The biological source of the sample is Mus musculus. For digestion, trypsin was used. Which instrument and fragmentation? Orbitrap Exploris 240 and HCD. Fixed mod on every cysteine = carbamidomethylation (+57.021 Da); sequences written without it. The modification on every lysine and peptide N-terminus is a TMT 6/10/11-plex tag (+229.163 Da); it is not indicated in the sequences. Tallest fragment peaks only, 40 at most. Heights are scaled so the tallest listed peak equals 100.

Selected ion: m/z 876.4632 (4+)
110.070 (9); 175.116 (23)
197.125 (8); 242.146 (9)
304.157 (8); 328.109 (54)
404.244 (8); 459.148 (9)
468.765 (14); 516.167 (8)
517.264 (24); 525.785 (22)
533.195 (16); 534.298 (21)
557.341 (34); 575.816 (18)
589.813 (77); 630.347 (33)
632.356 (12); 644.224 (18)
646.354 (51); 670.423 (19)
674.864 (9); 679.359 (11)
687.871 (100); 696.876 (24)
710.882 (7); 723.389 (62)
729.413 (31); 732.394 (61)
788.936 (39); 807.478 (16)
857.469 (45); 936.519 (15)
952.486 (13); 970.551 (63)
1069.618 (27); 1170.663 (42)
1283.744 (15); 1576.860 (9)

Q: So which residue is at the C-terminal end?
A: Arginine (R).

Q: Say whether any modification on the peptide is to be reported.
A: No reportable modification.

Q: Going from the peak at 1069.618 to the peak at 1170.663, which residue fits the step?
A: The gap equals 101.045 and corresponds to threonine (T), which has a residue mass of 101.048.

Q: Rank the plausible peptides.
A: VLDLHENQLTALPDDMGQLTVLQVLNVER 0.99

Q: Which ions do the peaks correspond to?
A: 687.871 (b10-H2O++); 589.813 (b8++); 970.551 (y8+); 723.389 (b11-H2O++); 732.394 (b11++); 328.109 (internal PDD); 646.354 (b9++); 857.469 (y7+); 1170.663 (y10+); 788.936 (b12++); 557.341 (b3+); 630.347 (y5+); 729.413 (y6+); 1069.618 (y9+); 696.876 (b10++); 517.264 (y4+); 175.116 (y1+); 525.785 (b7++); 670.423 (b4+); 644.224 (internal PDDMGQ); 807.478 (b5+); 936.519 (b6+); 1283.744 (y11+); 468.765 (b6++); 952.486 (b15++); 242.146 (internal QL); 110.070 (imm. H); 459.148 (internal PDDM); 1576.860 (b12+); 304.157 (y2+); 516.167 (internal PDDMG); 404.244 (b5++)